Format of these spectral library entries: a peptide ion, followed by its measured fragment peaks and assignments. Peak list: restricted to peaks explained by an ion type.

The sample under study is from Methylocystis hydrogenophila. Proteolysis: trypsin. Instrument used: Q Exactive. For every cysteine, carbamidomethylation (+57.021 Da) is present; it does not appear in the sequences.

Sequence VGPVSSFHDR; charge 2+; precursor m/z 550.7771
peak 110.0715 / 13 "H immonium";
peak 112.0871 / 3 "R-NH3 immonium";
peak 120.0796 / 3 "F immonium";
peak 127.0867 / 10 "GP-CO internal";
peak 129.1022 / 9 "a2";
peak 155.0814 / 23 "GP internal";
peak 157.0970 / 6 "b2";
peak 158.0911 / 2 "y1-NH3";
peak 169.1335 / 53 "PV-CO internal";
peak 175.1189 / 29 "y1";
peak 197.1284 / 18 "PV internal";
peak 226.1549 / 11 "a3";
peak 254.1497 / 17 "b3";
peak 284.1592 / 5 "PVS internal";
peak 290.1458 / 6 "y2";
peak 325.2234 / 10 "a4";
peak 341.1835 / 4 "GPVS internal";
peak 353.2169 / 2 "b4";
peak 374.6720 / 10 "y6++";
peak 424.2036 / 5 "y7++";
peak 427.2031 / 9 "y3";
peak 463.7267 / 6 "b9++";
peak 472.7329 / 59 "y8++";
peak 492.2389 / 4 "y9-H2O++";
peak 501.2435 / 50 "y9++";
peak 574.2766 / 7 "y4";
peak 661.3045 / 25 "y5";
peak 731.3173 / 3 "y6-NH3";
peak 748.3368 / 100 "y6";
peak 847.4055 / 27 "y7";
peak 944.4578 / 10 "y8";
peak 1001.4783 / 9 "y9"
Conf.: 99%

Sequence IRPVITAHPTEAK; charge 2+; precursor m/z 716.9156
peak 110.0717 / 13 "H immonium";
peak 129.1025 / 20 "y1-H2O";
peak 130.0866 / 6 "y1-NH3";
peak 147.1127 / 13 "y1";
peak 218.1501 / 18 "y2";
peak 231.0970 / 8 "TE internal";
peak 253.1660 / 42 "b2-NH3";
peak 270.1922 / 29 "b2";
peak 310.1381 / 8 "PTE-H2O internal";
peak 328.1522 / 8 "PTE internal";
peak 329.1822 / 6 "y3-H2O";
peak 347.1927 / 9 "y3";
peak 399.1865 / 13 "PTEA internal";
peak 430.2325 / 7 "y4-H2O";
peak 444.7749 / 23 "b8++";
peak 527.2824 / 10 "y5-H2O";
peak 534.8198 / 12 "b10-H2O++";
peak 543.8276 / 14 "b10++";
peak 545.2932 / 76 "y5";
peak 579.3974 / 5 "b5";
peak 582.3259 / 7 "y11++";
peak 599.3439 / 32 "b11-H2O++";
peak 608.3461 / 54 "b11++";
peak 619.3551 / 5 "PVITAH internal";
peak 634.8629 / 8 "b12-H2O++";
peak 643.8646 / 51 "b12++";
peak 682.3524 / 7 "y6";
peak 707.9117 / 41 "precursor-H2O++";
peak 751.4833 / 23 "b7";
peak 854.4327 / 6 "y8";
peak 860.5440 / 16 "a8";
peak 888.5415 / 100 "b8";
peak 1163.6444 / 37 "y11";
peak 1215.6931 / 9 "b11"
Conf.: 99%

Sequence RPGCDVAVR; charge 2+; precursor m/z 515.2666
peak 72.0814 / 54 "V immonium";
peak 112.0871 / 22 "R-NH3 immonium";
peak 157.1083 / 34 "y1-H2O";
peak 158.0926 / 20 "y1-NH3";
peak 175.1190 / 97 "y1";
peak 257.1614 / 10 "y2-NH3";
peak 378.6761 / 6 "b7++";
peak 437.2170 / 11 "y8++";
peak 444.2926 / 34 "y4";
peak 506.2649 / 45 "precursor-H2O++";
peak 506.7545 / 100 "precursor-NH3++";
peak 586.2396 / 30 "b5";
peak 685.3096 / 5 "b6";
peak 756.3466 / 20 "b7";
peak 776.3672 / 6 "y7";
peak 827.4190 / 14 "a8";
peak 855.4185 / 23 "b8";
peak 873.4219 / 37 "y8"
Conf.: 99%